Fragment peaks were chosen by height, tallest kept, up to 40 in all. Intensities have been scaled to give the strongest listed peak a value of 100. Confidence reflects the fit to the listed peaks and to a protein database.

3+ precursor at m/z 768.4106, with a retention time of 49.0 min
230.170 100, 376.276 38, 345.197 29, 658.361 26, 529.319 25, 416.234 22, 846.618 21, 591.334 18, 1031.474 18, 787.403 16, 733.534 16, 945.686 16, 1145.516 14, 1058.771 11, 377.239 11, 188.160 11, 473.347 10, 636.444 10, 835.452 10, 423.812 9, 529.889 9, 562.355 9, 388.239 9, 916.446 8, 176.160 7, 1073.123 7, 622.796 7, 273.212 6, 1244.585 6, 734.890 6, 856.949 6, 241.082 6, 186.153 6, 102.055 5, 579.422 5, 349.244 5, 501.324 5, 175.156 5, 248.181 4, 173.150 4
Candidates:
  [TMT6plex]-FVDFK[TMT6plex]EEDSGEWK[TMT6plex] - 0.80
Marked peaks:
* 102.055 = imm. E
* 230.170 = whole tag
* 349.244 = a1
* 376.276 = y1
* 377.239 = b1
* 562.355 = y2
* 591.334 = b3
* 734.890 = b8 2+
* 835.452 = y5
* 856.949 = y10 2+

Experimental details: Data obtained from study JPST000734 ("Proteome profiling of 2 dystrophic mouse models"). Sample species: Mus musculus. Experimental condition: strain: C57BL/6 background; material: tibialis anterior muscle; health: mixed: healthy and Duchenne muscular dystrophy models; time: 16 weeks of age; multiplexed genotypes: wild type, mdx, mdx52 (3 mice each); fraction: IEF fraction 32. Enzymatic digestion was performed using trypsin. Precursors were fragmented using HCD; instrument: Q Exactive.